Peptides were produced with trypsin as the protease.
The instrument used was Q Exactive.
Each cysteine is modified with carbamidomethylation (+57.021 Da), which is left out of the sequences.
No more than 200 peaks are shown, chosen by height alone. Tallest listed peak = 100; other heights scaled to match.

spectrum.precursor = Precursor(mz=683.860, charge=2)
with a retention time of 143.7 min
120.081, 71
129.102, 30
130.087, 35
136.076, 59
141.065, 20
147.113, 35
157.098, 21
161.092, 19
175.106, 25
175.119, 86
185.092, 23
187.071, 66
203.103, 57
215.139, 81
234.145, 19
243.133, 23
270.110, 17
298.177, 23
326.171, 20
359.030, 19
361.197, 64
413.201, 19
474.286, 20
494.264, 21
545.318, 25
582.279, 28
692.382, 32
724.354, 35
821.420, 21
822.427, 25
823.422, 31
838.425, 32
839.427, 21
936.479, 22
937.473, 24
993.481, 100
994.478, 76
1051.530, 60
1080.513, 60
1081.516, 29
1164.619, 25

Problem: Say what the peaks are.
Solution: 147.113: y1, 234.145: y2, 724.354: y6, 823.422: y7, 1051.530: y9, 1164.619: y10, 203.103: b2, 129.102: y1-H2O, 130.087: y1-NH3, 185.092: b2-H2O, 298.177: b3-H2O, 413.201: b4-H2O, 175.106: a2

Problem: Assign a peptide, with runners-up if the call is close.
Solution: TTIDLVEM[Oxidation]TLSK
Assignment confidence: secure, 99%
Probable co-eluting peptide: ADTSGDEFALWR [z=2] - 175.119: y1, 187.071: b2, 361.197: y2, 545.318: y4, 692.382: y5, 993.481: y8, 1080.513: y9